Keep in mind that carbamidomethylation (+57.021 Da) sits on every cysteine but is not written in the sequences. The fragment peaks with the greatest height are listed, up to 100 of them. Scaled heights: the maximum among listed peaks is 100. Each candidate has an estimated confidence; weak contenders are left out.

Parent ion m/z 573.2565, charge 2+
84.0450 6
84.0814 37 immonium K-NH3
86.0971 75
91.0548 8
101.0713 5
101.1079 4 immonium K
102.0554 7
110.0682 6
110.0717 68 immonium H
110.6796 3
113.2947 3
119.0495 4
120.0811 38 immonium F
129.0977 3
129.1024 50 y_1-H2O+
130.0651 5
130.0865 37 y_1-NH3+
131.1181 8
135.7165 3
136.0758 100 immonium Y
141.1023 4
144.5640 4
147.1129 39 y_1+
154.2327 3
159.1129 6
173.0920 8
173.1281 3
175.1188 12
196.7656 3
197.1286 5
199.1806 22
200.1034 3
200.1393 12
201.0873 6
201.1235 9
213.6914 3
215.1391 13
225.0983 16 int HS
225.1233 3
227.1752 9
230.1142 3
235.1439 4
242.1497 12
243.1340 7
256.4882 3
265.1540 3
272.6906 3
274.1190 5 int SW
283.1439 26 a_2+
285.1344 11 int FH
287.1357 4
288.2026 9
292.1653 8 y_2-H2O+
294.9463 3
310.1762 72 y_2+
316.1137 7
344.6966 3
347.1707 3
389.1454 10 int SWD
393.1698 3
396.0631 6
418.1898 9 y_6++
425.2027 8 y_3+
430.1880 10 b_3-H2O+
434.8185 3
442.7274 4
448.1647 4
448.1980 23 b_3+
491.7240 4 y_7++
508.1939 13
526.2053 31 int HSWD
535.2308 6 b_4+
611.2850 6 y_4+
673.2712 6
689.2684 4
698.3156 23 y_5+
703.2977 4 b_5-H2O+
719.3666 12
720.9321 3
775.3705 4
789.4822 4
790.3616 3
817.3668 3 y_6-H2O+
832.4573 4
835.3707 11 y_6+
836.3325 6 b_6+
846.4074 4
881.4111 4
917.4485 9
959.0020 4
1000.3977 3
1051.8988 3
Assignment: YFHSWDYK [99%]
Modified residues: none
Precursor mass error: +0.6 ppm
Share of listed intensity explained: 61%
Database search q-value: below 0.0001
From protein: Flavin-containing monooxygenase (LOC127350568, A0A8C4DID8)
Protein's organism: Dicentrarchus labrax
Observed mass: 1144.498 Da

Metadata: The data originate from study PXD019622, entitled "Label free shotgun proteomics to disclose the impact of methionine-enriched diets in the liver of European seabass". Sample source (organism): Dicentrarchus labrax. Conditions of this sample: material: liver; time: 85 days of feeding. Digestion enzyme: trypsin. Recorded on Q Exactive.